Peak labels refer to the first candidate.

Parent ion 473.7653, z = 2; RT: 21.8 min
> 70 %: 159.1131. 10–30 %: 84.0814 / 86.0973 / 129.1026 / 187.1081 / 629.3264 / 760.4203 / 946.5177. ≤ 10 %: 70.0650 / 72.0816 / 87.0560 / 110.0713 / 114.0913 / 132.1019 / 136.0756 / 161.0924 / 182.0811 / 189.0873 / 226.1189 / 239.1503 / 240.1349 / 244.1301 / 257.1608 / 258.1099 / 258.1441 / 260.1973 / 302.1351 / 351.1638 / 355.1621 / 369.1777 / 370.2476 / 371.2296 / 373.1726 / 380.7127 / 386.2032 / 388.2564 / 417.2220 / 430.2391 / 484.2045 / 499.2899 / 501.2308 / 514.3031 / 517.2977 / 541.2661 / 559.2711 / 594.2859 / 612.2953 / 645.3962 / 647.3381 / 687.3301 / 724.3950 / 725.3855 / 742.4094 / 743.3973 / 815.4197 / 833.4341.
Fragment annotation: 72.0816: immonium V, 84.0814: immonium K-NH3, 86.0973: immonium L/I, 114.0913: y1-H2O, 132.1019: y1, 159.1131: a2, 187.1081: b2, 240.1349: internal KE-H2O, 244.1301: internal DK, 257.1608: internal QK, 258.1099: internal EQ, 258.1441: internal KE, 260.1973: y2, 302.1351: b3, 355.1621: internal DKE-H2O, 370.2476: y3-H2O, 371.2296: y3-NH3, 373.1726: internal DKE, 380.7127: y6²⁺, 386.2032: internal KEQ, 388.2564: y3, 499.2899: y4-H2O, 501.2308: internal DKEQ, 517.2977: y4, 541.2661: b5-H2O, 559.2711: b5, 645.3962: y5, 687.3301: b6, 742.4094: y6-H2O, 743.3973: y6-NH3, 760.4203: y6, 815.4197: b7, 946.5177: p
Suggested sequence: SVDKEQKL - high
Mods: none
Theoretical neutral mass: 945.5131 Da
Mass error: +3.1 ppm
Explained intensity: 73%
Protein: Protein Mis18-alpha (MIS18A, Q9NYP9)
Protein positions: 118-125
Protein's organism: Homo sapiens
Measured neutral mass: 945.516 Da
Residues whose order the peaks leave open: S1-V2

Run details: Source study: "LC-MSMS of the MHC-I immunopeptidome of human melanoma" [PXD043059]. Species sampled: Homo sapiens. The sample: extract: MHC class I immunoprecipitated peptides. The peptides were not produced by a protease digestion step. Instrument: orbitrap.